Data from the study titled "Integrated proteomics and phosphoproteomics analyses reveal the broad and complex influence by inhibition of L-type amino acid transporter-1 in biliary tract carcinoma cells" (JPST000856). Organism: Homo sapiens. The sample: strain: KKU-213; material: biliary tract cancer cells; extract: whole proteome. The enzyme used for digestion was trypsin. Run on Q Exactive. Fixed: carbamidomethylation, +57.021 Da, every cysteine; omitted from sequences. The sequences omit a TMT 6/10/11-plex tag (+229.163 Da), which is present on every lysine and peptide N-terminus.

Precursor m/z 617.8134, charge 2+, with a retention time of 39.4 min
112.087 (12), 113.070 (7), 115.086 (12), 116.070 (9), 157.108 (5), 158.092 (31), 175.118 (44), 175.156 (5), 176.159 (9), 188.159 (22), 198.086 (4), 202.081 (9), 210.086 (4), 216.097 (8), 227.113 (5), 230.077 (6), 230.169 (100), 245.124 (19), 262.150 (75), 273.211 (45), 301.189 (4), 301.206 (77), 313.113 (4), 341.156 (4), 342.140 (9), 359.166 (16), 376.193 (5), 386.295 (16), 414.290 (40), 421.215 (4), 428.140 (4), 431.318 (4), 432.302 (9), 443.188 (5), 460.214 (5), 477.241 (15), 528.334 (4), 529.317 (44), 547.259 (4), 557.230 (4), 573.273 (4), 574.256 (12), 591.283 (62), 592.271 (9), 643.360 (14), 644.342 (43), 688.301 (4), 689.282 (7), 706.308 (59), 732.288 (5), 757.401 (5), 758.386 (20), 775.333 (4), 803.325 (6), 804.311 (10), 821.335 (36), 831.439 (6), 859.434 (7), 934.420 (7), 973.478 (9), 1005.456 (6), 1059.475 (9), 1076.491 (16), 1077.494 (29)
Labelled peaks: 175.118 y1, 262.150 y2, 477.241 y4, 591.283 y5, 706.308 y6, 529.317 b3, 644.342 b4, 758.386 b5, 973.478 b7, 157.108 y1-H2O, 158.092 y1-NH3, 245.124 y2-NH3, 460.214 y4-NH3, 573.273 y5-H2O, 574.256 y5-NH3, 688.301 y6-H2O, 689.282 y6-NH3, 198.086 internal NT-H2O, 202.081 internal DN-CO, 216.097 internal NT, 230.077 internal DN, 112.087 R-NH3 immonium, 230.169 tag ion
Proposed peptides: {"VEADNNTSR": "weak, 55%", "VEADNTNSR": "weak, 40%"}
Measured neutral mass: 1233.612 Da